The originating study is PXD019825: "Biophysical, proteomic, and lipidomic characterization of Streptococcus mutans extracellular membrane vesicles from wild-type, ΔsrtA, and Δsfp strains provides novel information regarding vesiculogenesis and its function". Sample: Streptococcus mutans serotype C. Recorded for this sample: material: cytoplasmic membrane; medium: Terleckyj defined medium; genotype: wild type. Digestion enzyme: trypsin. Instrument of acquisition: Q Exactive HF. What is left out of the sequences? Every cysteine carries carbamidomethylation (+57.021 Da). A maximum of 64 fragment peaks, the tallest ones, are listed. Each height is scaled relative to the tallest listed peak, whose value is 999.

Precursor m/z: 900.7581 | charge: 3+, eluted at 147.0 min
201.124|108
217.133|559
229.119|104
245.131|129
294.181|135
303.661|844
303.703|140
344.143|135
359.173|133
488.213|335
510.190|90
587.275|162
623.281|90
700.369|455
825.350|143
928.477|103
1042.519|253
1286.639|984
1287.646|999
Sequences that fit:
* TTCFLSDIDDFVPFNEVYATAFK (90%)
Modifications: only the fixed ones
Theoretical neutral mass: 2699.2465 Da
Error: +2.2 ppm
Explained intensity: 64%
Cleavages seen: 7 of 22
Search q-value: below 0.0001
Species: Streptococcus mutans
Order not shown by the fragments: T1-L5, S6-D7, I8-V12, P13-F14, E16-V17, Y18-A21, F22-K23
Peak assignments: 294.181 is y2, 344.143 is DID internal, 359.173 is PFN internal, 488.213 is PFNE internal, 623.281 is b5, 700.369 is y6, 825.350 is b7, 928.477 is y8, 1042.519 is y9, 1286.639 is y11, 1287.646 is y11 isotope